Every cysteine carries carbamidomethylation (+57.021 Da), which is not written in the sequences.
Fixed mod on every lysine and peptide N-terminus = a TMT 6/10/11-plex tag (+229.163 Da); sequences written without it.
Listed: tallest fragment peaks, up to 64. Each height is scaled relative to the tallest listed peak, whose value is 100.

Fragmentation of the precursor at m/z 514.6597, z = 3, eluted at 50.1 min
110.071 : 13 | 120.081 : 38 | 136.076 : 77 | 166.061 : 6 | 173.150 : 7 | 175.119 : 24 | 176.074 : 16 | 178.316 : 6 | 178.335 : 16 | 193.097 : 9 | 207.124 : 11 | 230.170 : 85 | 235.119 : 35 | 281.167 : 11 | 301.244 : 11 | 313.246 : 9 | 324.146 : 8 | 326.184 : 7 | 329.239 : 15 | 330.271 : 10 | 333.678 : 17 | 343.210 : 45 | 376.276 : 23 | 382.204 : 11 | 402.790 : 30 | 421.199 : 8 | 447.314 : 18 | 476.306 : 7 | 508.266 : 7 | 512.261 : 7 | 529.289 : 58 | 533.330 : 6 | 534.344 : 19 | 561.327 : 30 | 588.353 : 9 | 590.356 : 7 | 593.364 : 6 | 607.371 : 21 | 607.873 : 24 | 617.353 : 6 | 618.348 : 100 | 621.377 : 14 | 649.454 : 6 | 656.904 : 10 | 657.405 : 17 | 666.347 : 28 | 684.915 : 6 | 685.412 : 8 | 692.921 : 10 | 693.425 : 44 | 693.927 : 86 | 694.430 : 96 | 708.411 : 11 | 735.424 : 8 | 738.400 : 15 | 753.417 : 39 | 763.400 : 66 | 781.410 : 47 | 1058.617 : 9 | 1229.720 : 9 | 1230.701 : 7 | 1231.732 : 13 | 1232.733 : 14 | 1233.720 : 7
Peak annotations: y1 +K 376.276; y2 +A 447.314; y3^2 +K 402.790; y6^2 +FFD 607.371; b1 +V 329.239; b2 +F 476.306; b4 +FD 738.400; a1 301.244; imm(F) 120.081; whole tag 230.170; y6^2 isotope 607.873
Likeliest peptide: VFFDKAK
Match confidence: 0.90
Modified residues: only the fixed ones
Molecular formula: C66[13C]12H123N12[15N]3O16
Backbone bonds with an ion: 5 of 6
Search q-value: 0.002
Protein: Procollagen-lysine,2-oxoglutarate 5-dioxygenase 2 (PLOD2, O00469)
Taxon: Homo sapiens
Measured neutral mass: 1540.957 Da
Order not shown by the fragments: F3-D4

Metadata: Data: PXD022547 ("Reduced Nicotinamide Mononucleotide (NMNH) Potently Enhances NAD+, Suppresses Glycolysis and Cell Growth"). This one is from Homo sapiens. Protein digestion was performed with trypsin. For these measurements the instrument was Orbitrap Fusion Lumos and fragmentation was done by HCD.